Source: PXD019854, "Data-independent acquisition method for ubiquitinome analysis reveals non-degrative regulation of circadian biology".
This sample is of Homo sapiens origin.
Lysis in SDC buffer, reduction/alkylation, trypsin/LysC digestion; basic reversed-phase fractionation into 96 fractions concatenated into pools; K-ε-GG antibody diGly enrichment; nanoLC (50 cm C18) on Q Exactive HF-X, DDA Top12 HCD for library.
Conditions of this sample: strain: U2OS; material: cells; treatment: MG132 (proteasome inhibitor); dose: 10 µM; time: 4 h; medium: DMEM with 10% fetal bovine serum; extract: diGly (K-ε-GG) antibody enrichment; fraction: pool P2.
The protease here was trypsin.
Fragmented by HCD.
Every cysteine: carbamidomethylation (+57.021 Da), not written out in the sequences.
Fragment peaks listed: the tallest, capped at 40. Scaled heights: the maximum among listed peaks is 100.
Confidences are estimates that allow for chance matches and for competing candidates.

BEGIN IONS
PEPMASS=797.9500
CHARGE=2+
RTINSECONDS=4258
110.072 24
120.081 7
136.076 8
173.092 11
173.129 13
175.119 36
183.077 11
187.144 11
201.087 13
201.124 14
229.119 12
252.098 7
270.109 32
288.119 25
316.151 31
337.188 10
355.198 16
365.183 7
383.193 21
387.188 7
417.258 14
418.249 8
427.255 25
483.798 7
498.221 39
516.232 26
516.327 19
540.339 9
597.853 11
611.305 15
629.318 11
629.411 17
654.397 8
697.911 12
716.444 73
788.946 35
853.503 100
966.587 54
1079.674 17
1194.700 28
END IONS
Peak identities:
175.119: y1+ +R
417.258: y2+ +K[+114.0429]
516.327: y3+ +V
629.411: y4+ +I
716.444: y5+ +S
853.503: y6+ +H
427.255: y6++
966.587: y7+ +L
483.798: y7++
1079.674: y8+ +I
540.339: y8++
1194.700: y9+ +D
597.853: y9++
654.397: y10++ +I
697.911: y11++ +S
201.087: b2+ +EA
288.119: b3+ +S
516.232: b5+ +ID
629.318: b6+ +I
418.249: y6-H2O++
183.077: b2-H2O+
270.109: b3-H2O+
383.193: b4-H2O+
498.221: b5-H2O+
611.305: b6-H2O+
173.092: a2+
788.946: p-H2O++
173.129: int. SI-CO
201.124: int. SI
229.119: int. ID
316.151: int. SID
387.188: int. ASID
110.072: H immonium
Leading candidate: EASIDILHSIVK[+114.0429]R [confident]
Modifications: a diglycine remnant of ubiquitin on K12; Formula: C69H119N21O22; Mass error: +1.0 ppm; Intensity explained: 92%; Bond coverage: 11 of 12; Precursor neutral mass: 1593.885 Da